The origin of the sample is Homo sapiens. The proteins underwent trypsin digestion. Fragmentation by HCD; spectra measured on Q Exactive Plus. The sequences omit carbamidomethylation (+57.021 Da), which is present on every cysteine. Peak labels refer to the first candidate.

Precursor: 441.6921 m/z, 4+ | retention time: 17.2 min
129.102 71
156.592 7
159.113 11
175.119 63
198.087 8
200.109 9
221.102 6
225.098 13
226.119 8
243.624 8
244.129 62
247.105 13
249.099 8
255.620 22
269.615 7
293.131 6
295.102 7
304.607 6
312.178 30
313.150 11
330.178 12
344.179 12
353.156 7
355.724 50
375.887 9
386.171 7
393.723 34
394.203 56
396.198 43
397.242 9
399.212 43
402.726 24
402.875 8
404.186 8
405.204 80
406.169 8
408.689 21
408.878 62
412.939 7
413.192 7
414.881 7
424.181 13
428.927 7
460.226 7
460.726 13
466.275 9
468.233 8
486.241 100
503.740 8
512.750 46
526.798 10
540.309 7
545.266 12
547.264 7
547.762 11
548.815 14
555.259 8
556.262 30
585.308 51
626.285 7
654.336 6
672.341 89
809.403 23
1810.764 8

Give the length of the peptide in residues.
15 amino acid residues.

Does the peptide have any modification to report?
Yes, list phosphorylation on S3.

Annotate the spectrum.
y1+ +R at 175.119 | y2+ +H at 312.178 | y2++ at 156.592 | y3+ +S at 399.212 | y3++ at 200.109 | y4+ +S at 486.241 | y4++ at 243.624 | y5+ +V at 585.308 | y6+ +S at 672.341 | y7+ +H at 809.403 | y7++ at 405.204 | y9++ +SQ at 512.750 | y10++ +S at 556.262 | b2+ +KD at 244.129 | y4-H2O+ at 468.233 | y6-H2O+ at 654.336 | y7-H2O++ at 396.198 | y8-H2O++ at 460.226 | y9-H2O++ at 503.740 | y10-H2O++ at 547.264 | b2-H2O+ at 226.119 | b3-H3PO4+ at 313.150 | internal HS at 225.098 | internal SQH at 353.156

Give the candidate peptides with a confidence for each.
KDS[+79.9663]QNSSQHSVSSHR
Match probability: 95%

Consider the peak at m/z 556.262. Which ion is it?
The ion at m/z 556.262 is y10++, corresponding to the last 10 residues (SSQHSVSSHR), charge 2+.

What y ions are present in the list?
y1, y2, y3, y4, y5, y6, y7, y9 and y10.

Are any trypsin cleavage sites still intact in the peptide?
1 (after K1).

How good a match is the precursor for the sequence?
The computed m/z is 441.6919; the error is therefore +0.5 ppm.